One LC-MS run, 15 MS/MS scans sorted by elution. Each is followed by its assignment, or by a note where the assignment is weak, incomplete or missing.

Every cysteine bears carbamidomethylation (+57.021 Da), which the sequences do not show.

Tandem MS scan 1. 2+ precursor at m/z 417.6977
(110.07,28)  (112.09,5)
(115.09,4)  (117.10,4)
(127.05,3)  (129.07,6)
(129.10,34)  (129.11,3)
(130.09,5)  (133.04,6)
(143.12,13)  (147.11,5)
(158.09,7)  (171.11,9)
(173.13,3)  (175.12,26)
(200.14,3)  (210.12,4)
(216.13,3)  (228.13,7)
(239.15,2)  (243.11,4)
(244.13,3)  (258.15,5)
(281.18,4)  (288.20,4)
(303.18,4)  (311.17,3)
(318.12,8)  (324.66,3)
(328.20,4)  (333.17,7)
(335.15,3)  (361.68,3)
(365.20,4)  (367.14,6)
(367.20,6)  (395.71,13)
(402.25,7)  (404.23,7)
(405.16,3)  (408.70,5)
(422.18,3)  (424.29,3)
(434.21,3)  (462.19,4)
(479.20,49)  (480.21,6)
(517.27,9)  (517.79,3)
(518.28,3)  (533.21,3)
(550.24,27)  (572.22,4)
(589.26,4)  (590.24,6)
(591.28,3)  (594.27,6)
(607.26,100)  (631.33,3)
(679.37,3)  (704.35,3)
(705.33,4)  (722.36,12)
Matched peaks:
112.09	Imm-R-NH3
129.07	internal GA
129.11	Imm-R
133.04	Imm-C(cam)
143.12	internal GL-CO
158.09	y1-NH3
171.11	internal GL
175.12	y1
200.14	a3
210.12	b3-H2O
228.13	b3
318.12	y2-NH3
335.15	y2
405.16	y3-NH3
422.18	y3
479.20	y4
533.21	y5-NH3
550.24	y5
589.26	y6-H2O
590.24	y6-NH3
607.26	y6
Best match: GGLGAGSCR, 99%

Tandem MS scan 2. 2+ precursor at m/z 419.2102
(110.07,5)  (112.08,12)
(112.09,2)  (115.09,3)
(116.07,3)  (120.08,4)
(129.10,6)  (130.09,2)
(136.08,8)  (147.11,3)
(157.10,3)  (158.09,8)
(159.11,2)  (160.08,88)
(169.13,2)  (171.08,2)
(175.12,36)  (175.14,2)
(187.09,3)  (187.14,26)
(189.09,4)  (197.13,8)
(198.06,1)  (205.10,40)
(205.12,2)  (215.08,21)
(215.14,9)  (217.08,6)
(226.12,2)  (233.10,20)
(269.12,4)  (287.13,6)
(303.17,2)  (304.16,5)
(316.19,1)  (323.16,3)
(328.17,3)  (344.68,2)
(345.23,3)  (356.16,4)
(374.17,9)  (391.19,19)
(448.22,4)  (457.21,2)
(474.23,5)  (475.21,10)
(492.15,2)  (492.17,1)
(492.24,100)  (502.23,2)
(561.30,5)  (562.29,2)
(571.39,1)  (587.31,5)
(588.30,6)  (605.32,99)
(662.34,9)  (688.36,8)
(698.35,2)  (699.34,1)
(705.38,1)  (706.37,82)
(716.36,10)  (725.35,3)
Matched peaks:
112.09	Imm-R-NH3
158.09	y1-NH3
171.08	internal TS-H2O
175.12	y1
187.14	internal TI-CO
189.09	internal TS
197.13	internal TI-H2O
205.10	a2
215.08	b2-H2O
215.14	internal TI
217.08	internal SE
233.10	b2
287.13	y2-NH3
303.17	y5(2+)
304.16	y2
316.19	internal TIT
328.17	b3-H2O
344.68	y6-H2O(2+)
374.17	y3-NH3
391.19	y3
474.23	y4-H2O
475.21	y4-NH3
492.24	y4
587.31	y5-H2O
588.30	y5-NH3
605.32	y5
688.36	y6-H2O
706.37	y6
Best match: MTITSER, 99%

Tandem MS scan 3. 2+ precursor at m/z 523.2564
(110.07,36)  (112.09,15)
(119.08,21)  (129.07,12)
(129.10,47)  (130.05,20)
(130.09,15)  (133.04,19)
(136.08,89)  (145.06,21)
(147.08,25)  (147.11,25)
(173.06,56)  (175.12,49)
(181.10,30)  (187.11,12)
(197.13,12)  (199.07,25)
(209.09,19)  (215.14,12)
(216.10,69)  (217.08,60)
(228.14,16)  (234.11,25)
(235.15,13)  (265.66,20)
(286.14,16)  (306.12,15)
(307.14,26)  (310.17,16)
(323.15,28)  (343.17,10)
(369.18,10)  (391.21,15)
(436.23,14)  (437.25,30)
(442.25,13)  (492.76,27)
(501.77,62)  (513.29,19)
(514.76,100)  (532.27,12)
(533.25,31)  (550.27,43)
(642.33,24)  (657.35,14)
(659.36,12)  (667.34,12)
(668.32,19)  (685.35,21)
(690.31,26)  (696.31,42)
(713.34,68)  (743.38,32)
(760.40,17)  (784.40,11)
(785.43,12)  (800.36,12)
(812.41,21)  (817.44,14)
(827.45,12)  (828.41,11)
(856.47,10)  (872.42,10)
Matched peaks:
110.07	Imm-H
136.08	Imm-Y
216.10	y2-H2O
217.08	y2-NH3
234.11	y2
306.12	b3-NH3
323.15	b3
436.23	b4
532.27	b5-H2O
533.25	b5-NH3
550.27	b5
685.35	a6
696.31	b6-NH3
713.34	b6
812.41	b7
Best match: QGHINYVQS, 98%

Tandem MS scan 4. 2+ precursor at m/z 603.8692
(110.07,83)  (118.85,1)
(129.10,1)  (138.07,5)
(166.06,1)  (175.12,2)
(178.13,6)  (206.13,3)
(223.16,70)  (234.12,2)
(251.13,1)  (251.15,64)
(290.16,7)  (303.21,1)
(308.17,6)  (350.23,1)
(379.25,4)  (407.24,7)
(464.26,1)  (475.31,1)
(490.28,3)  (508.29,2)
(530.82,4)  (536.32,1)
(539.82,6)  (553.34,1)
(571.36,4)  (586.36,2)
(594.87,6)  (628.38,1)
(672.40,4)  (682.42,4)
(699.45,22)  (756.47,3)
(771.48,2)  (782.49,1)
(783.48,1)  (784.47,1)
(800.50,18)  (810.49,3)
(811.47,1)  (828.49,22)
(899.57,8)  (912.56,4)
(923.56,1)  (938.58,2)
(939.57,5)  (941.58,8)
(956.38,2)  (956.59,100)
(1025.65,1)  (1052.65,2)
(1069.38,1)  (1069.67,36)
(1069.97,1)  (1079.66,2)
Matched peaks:
110.07	Imm-H
129.10	y1-H2O
223.16	a2
251.15	b2
290.16	b3-H2O
303.21	y2
308.17	b3
350.23	y6(2+)
379.25	a4
407.24	b4
490.28	b5-H2O
508.29	b5
530.82	b10(2+)
553.34	internal PSVIR
594.87	precursor-H2O(2+)
682.42	y6-NH3
699.45	y6
782.49	y7-H2O
800.50	y7
899.57	y8
938.58	y9-H2O
939.57	y9-NH3
956.59	y9
1052.65	y10-NH3
1069.67	y10
Best match: HLGVTPSVIRK, 99%

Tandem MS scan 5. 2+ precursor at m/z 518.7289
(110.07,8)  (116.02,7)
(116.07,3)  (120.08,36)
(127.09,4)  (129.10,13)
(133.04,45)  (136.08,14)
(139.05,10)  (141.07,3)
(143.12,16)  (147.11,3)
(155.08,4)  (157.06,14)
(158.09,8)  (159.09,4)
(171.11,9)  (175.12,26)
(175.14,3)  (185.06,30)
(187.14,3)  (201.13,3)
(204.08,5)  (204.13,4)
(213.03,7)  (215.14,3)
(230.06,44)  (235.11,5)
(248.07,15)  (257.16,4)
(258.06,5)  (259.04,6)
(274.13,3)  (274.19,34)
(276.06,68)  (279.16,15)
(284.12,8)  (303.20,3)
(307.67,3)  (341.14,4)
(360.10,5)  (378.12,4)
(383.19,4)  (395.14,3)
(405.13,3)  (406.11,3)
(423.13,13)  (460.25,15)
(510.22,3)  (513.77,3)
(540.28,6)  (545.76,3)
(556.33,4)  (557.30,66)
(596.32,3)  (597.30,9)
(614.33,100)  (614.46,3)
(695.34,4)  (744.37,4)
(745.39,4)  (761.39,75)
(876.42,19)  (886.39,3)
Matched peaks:
120.08	Imm-F
127.09	internal GP-CO
133.04	a1
155.08	internal GP
158.09	y1-NH3
175.12	y1
248.07	a2
257.16	y2-NH3
258.06	b2-H2O
274.19	y2
276.06	b2
279.16	y5(2+)
284.12	internal PGE
341.14	internal GPGE
383.19	internal PGEV
395.14	a3
405.13	b3-H2O
423.13	b3
460.25	y4
540.28	y5-NH3
557.30	y5
596.32	y6-H2O
597.30	y6-NH3
614.33	y6
744.37	y7-NH3
761.39	y7
876.42	y8
Best match: CDFGPGEVR, 99%

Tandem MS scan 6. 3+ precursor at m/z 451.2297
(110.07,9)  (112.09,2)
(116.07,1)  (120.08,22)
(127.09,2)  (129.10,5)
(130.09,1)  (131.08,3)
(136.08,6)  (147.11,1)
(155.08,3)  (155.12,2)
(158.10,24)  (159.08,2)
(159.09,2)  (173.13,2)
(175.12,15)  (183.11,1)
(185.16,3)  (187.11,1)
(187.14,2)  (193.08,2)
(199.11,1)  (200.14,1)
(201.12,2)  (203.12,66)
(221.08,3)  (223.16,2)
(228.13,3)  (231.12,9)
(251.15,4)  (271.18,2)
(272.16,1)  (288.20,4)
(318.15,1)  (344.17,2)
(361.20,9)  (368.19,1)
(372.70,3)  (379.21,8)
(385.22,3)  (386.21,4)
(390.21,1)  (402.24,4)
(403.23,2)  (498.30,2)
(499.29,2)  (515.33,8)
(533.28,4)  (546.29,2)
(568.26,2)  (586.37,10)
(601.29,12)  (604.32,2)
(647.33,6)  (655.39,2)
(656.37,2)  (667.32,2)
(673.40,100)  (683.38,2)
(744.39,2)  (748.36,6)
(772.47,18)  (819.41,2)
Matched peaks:
110.07	Imm-H
112.09	Imm-R-NH3
120.08	Imm-F
175.12	y1
223.16	a2
251.15	b2
361.20	b3-H2O
379.21	b3
385.22	y3-H2O
386.21	y3-NH3
403.23	y3
533.28	b5
601.29	y5
604.32	b6
748.36	y6
Best match: HIQPGAFDT[Dehydrated]LDR, 40% or HIQPGAFD[Dehydrated]TLDR, 25% or HIQPGAFDTLD[Dehydrated]R, 25%
Too few site-determining ions to place the modification firmly.

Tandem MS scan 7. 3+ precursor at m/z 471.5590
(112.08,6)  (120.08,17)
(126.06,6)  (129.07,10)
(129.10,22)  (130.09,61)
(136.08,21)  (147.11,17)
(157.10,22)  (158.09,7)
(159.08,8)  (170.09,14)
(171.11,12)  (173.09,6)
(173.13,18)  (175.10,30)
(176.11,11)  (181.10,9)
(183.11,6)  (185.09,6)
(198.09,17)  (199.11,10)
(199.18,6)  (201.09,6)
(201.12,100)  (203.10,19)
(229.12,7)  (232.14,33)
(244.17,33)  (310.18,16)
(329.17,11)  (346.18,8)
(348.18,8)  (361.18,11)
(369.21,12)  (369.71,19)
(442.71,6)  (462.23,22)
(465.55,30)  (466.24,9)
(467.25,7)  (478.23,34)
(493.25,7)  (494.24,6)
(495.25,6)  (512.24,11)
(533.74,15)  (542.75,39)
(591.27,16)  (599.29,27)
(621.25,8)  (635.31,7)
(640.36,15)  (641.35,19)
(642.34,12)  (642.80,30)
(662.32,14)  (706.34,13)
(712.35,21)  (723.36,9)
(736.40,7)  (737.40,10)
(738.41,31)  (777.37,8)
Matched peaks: no assignments
Best match: no confident match

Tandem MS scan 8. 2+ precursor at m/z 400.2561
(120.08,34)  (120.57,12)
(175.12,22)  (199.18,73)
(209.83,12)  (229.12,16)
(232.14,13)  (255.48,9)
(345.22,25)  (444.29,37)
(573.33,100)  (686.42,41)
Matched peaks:
175.12	y1
199.18	a2
232.14	y2
444.29	y4
573.33	y5
686.42	y6
Best match: LLEIVGR, 35% or LLEVLGR, 25% or ILEVIGR, 25% or another sequence or form, 15%

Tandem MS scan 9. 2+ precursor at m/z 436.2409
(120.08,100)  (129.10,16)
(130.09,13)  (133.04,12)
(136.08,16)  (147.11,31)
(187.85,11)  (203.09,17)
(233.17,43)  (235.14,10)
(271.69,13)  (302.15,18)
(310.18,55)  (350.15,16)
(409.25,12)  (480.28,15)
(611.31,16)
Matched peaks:
120.08	Imm-F
129.10	y1-H2O
130.09	y1-NH3
136.08	Imm-Y
147.11	y1
203.09	internal MA
233.17	a2
302.15	internal MAV
310.18	y2
350.15	internal FMA
409.25	y3
480.28	y4
611.31	y5
Best match: LFMAVYK, 99%

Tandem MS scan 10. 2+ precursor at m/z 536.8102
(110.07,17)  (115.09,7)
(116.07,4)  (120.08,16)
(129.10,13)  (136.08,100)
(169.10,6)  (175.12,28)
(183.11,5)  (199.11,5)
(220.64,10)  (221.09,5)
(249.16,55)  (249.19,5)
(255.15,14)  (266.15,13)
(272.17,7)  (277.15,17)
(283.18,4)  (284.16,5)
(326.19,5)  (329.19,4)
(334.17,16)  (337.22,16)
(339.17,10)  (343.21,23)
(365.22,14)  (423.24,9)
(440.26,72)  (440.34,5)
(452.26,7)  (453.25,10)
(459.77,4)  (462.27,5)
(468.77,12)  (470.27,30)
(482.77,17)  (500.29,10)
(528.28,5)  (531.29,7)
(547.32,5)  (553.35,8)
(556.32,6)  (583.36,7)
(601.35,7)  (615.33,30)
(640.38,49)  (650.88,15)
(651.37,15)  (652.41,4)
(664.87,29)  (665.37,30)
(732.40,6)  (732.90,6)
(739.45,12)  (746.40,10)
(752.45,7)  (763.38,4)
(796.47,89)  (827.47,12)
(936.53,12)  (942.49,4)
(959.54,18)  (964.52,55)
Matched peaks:
136.08	Imm-Y
175.12	y1
199.11	internal PT
221.09	internal YG
249.16	a2
255.15	y2-NH3
272.17	y2
277.15	b2
283.18	y5-H2O(2+)
334.17	b3
452.26	y4-H2O
453.25	y4-NH3
470.27	y4
583.36	y5
640.38	y6
739.45	y7
796.47	y8
959.54	y9
Best match: LYGVGLPTPR, 99%

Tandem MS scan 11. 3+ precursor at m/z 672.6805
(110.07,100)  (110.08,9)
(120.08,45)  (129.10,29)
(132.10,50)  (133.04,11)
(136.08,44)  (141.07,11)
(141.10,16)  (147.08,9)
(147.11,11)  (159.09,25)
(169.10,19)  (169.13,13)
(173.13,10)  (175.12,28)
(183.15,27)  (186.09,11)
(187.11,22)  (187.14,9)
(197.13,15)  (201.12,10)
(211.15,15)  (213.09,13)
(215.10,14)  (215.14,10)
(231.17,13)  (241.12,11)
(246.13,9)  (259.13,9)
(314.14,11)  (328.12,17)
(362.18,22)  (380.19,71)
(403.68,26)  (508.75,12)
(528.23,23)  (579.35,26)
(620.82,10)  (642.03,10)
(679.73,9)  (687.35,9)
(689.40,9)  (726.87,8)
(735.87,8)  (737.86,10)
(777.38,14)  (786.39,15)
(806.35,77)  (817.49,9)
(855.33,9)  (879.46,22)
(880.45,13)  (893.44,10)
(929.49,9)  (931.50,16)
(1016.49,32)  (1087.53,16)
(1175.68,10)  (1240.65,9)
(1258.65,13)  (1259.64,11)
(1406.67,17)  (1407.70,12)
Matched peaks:
110.07	Imm-H
132.10	y1
215.14	a2
231.17	y2
314.14	internal PDT
328.12	internal PDD
362.18	b3-H2O
380.19	b3
528.23	internal PDTVD
620.82	b11-H2O(2+)
689.40	b6
726.87	b13-H2O(2+)
735.87	b13(2+)
777.38	b14-H2O(2+)
786.39	b14(2+)
817.49	b7
893.44	b16(2+)
1240.65	b11-H2O
1258.65	b11
Best match: ELHPVLKNPDDPDTVDVI, 90%

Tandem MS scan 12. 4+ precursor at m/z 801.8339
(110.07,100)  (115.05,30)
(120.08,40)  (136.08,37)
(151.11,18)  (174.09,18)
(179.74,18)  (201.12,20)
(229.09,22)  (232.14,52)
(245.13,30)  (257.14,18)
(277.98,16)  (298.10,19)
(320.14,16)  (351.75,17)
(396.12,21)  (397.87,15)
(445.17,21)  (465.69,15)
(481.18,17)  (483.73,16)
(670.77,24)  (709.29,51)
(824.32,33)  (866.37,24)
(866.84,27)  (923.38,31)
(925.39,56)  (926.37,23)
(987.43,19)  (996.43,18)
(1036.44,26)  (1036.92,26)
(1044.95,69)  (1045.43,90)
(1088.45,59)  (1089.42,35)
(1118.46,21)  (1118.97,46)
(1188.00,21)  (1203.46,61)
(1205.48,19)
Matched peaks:
110.07	Imm-H
115.05	b2
120.08	Imm-F
136.08	Imm-Y
229.09	b3
232.14	y2
245.13	internal FP
298.10	internal CH
445.17	internal CHF
670.77	y11(2+)
709.29	y6
824.32	y7
866.84	y14(2+)
923.38	y15(2+)
1036.44	y17-H2O(2+)
1036.92	y17-NH3(2+)
1045.43	y17(2+)
1088.45	y9
1118.97	y18(2+)
1203.46	y10
Best match: GGNSNGALCHFPFLYN[Deamidated]NHN[Deamidated]YTDCTSEGR, 50% or GGNSNGALCHFPFLYNN[Deamidated]HN[Deamidated]YTDCTSEGR, 35% or another sequence or form, 15%
Too few site-determining ions to place the modification firmly.

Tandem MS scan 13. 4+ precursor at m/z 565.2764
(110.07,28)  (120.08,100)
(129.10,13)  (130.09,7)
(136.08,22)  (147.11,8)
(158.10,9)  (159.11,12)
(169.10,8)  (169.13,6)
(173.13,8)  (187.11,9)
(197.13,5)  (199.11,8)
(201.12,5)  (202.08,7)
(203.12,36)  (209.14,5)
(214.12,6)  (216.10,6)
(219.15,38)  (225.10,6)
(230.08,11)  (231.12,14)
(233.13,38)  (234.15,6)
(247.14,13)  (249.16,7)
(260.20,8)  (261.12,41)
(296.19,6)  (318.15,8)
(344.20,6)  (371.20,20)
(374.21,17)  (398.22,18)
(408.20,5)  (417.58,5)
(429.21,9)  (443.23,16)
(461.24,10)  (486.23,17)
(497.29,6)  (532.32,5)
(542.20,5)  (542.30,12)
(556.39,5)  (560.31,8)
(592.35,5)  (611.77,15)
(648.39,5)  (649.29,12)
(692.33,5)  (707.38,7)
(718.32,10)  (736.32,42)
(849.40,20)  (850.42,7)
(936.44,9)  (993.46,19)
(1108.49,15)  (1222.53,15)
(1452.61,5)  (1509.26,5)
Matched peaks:
110.07	Imm-H
120.08	Imm-F
129.10	y1-H2O
130.09	y1-NH3
136.08	Imm-Y
147.11	y1
159.11	internal SV-CO
169.10	internal SV-H2O
173.13	internal IS-CO
187.11	internal SV
201.12	internal IS
202.08	internal NN[Deamidated]-CO
203.12	internal VM-CO
214.12	internal VN
219.15	a2
225.10	internal HS
230.08	internal NN[Deamidated]
231.12	internal VM
233.13	internal PY-CO
234.15	y2
247.14	b2
261.12	internal PY
318.15	internal SVM
344.20	b3
371.20	y3
374.21	internal PYI
461.24	internal PYIS
486.23	y4
560.31	internal PYISV
611.77	y11(2+)
649.29	y5
707.38	b6
718.32	y6-H2O
736.32	y6
849.40	y7
936.44	y8
993.46	y9
1108.49	y10
1222.53	y11
Best match: VFPYISVMVNN[Deamidated]GSLSYDHSK, 90%

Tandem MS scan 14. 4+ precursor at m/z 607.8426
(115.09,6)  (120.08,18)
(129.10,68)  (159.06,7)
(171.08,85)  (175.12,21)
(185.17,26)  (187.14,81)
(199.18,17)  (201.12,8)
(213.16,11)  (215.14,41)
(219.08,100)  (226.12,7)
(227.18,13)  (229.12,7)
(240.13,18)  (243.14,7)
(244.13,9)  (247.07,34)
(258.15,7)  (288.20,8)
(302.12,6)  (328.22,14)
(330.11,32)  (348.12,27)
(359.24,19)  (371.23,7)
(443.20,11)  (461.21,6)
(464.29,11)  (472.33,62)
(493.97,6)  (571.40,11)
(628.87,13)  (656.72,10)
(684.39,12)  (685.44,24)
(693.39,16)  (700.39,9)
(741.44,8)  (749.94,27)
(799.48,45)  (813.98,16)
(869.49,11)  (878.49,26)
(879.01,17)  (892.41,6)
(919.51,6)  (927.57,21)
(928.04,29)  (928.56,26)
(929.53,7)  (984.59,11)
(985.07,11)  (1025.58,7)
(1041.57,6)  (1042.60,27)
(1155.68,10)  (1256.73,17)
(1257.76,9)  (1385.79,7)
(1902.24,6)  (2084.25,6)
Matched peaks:
175.12	y1
185.17	internal LV-CO
187.14	internal TL-CO
199.18	internal LL-CO
201.12	internal VE-CO
213.16	internal LV
215.14	internal TL
219.08	a2
227.18	internal LL
229.12	internal VE
240.13	internal EK-H2O
243.14	internal LE
244.13	internal DK
247.07	b2
258.15	internal EK
288.20	y2
328.22	internal TLL
330.11	b3-H2O
348.12	b3
359.24	y3
371.23	internal EKL
443.20	b4-H2O
461.21	b4
464.29	y8(2+)
472.33	y4
571.40	y5
628.87	y11(2+)
656.72	y17(3+)
684.39	y12-H2O(2+)
685.44	y6
693.39	y12(2+)
749.94	y13(2+)
799.48	y7
813.98	y14(2+)
869.49	y15-H2O(2+)
878.49	y15(2+)
919.51	y16-NH3(2+)
927.57	y8
928.04	y16(2+)
984.59	y17(2+)
1025.58	b9-H2O
1042.60	y9
1155.68	y10
1256.73	y11
1385.79	y12
Best match: N[Deamidated]MTLLVEKLETLDKNNVLAIR, 98%

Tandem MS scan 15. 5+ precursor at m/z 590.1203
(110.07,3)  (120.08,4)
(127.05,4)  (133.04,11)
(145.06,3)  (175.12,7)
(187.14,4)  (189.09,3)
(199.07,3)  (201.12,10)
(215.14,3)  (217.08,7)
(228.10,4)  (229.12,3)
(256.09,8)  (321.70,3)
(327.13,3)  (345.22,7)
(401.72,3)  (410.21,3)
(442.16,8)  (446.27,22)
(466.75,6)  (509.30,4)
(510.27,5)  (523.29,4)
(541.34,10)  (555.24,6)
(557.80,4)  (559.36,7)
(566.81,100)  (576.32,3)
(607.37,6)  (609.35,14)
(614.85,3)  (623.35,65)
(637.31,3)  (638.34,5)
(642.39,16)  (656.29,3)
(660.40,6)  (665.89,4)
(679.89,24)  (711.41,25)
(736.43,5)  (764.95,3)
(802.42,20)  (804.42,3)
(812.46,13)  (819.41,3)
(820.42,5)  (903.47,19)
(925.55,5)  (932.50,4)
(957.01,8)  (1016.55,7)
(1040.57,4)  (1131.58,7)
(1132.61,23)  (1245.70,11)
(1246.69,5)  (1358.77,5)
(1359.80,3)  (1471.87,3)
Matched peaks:
110.07	Imm-H
127.05	internal GS-H2O
133.04	Imm-C(cam)
145.06	internal GS
175.12	y1
187.14	internal LT-CO
189.09	internal SE-CO
199.07	internal SE-H2O
201.12	b2
215.14	internal LT
217.08	internal SE
229.12	internal DL
321.70	y6-H2O(2+)
345.22	y3
401.72	y7-H2O(2+)
446.27	y4
509.30	b9(2+)
541.34	y5-H2O
557.80	b10-H2O(2+)
559.36	y5
566.81	b10(2+)
607.37	b5
623.35	b11(2+)
638.34	b18(3+)
642.39	y6-H2O
660.40	y6
679.89	b12(2+)
736.43	b13(2+)
764.95	b14(2+)
802.42	y7-H2O
820.42	y7
903.47	y8-H2O
957.01	b18(2+)
1016.55	y9-H2O
1131.58	y10
1132.61	b10
1245.70	b11
1358.77	b12
1471.87	b13
Best match: LSLHRPALEDLLLGSEAN[Ammonia-loss]LTCTLTGLR, 75% or another sequence or form, 25%

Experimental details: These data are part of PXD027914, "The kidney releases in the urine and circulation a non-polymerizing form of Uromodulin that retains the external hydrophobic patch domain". The sample was obtained from Homo sapiens. Sample conditions: material: urine; method: Orbitrap Exploris 480, FAIMS 3 compensation voltages, 180 min gradient. The peptides result from digestion with trypsin. The fragmentation method was HCD.